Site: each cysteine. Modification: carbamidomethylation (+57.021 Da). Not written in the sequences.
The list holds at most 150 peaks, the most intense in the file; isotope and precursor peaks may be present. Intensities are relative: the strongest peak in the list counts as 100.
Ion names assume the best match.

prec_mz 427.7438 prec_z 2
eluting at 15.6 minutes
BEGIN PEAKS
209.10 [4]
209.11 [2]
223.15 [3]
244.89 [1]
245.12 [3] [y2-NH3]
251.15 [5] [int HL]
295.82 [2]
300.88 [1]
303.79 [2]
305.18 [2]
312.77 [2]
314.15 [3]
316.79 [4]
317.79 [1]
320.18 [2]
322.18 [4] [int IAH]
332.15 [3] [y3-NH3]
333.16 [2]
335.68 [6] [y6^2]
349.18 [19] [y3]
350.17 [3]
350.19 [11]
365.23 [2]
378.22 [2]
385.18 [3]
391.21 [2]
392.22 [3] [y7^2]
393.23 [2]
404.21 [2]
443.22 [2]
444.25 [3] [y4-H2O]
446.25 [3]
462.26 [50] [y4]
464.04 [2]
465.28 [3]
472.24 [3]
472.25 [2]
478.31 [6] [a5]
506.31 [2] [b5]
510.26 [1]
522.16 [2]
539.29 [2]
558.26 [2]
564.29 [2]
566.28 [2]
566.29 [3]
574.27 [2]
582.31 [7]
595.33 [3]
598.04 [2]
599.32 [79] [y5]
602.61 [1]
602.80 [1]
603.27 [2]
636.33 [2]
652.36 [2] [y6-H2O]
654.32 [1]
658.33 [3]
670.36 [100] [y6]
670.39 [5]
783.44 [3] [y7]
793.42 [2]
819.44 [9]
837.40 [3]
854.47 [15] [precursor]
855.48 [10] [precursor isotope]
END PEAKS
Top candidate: AIAHLSSR
Estimated confidence: 99%
PTMs: none
Chemical formula: C36H63N13O11
Explained intensity: 70%
Bond coverage: 5 of 7
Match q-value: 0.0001
Observed mass: 853.473 Da
Termini: one end was not made by the enzyme

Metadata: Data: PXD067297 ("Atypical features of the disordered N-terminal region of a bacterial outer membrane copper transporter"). Sample source (organism): Caulobacter vibrioides NA1000. Protease for the digest: trypsin. Instrument | timsTOF Pro.